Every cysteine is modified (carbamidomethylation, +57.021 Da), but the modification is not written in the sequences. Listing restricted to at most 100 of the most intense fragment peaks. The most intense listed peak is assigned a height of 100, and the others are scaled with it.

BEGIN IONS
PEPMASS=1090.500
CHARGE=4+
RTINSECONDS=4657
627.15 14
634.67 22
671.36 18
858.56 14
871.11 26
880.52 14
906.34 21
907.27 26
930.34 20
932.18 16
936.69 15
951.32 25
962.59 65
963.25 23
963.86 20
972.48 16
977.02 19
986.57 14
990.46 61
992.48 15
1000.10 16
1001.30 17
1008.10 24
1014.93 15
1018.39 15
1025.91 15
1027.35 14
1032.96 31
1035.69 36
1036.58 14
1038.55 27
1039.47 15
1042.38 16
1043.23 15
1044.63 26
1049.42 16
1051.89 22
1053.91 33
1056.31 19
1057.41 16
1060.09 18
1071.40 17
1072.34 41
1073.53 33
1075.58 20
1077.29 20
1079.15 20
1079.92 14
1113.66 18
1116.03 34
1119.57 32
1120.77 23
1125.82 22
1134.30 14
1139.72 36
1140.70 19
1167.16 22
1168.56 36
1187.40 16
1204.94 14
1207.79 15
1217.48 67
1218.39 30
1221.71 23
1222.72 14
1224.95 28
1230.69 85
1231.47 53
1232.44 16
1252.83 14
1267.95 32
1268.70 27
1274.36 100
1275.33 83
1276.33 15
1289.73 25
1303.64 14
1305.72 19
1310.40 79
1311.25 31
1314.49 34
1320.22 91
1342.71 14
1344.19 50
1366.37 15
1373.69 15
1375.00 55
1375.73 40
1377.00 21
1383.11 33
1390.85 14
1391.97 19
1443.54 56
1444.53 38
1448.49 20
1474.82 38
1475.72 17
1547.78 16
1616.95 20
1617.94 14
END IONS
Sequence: MTVAHMWFDNQIHEADTTENQSGVSFDKTSATWFALSR (confident, 99%)
Modifications: none; Chemical formula: C191H280N52O62S2; Share of listed intensity explained: 32%; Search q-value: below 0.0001; Measured neutral mass: 4357.971 Da
Fragment ions: y(11)^2 = 634.67 | b(6) = 671.36 | b(14)^2 = 871.11 | y(7) = 880.52 | y(26)^3 = 962.59 | b(8)-H2O = 986.57 | y(9) = 1038.55 | y(9) isotope = 1039.47 | y(19)^2 = 1051.89 | y(20)^2 = 1116.03 | b(9) = 1119.57 | y(10) = 1139.72 | y(10) isotope = 1140.70 | y(31)^3 = 1168.56 | y(22)^2 = 1217.48 | y(32)^3 = 1230.69 | y(11) = 1267.95 | y(24)^2 = 1310.40 | y(25)^2 = 1375.00 | y(12) = 1383.11 | y(26)^2 = 1443.54 | b(12) = 1474.82 | b(12) isotope = 1475.72 | y(14) = 1616.95 | y(14) isotope = 1617.94

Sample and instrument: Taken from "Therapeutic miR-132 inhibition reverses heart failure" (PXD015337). Derived from Rattus norvegicus. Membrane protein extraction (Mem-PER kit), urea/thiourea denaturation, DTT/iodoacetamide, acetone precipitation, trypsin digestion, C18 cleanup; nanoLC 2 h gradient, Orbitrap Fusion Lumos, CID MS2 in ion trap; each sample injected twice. The sample: material: neonatal rat cardiomyocytes, membrane protein fraction. Protein digestion was performed with trypsin. Measurements were performed with Orbitrap Fusion Lumos as the instrument. Fragment masses are of low resolution, good to about 0.5 m/z.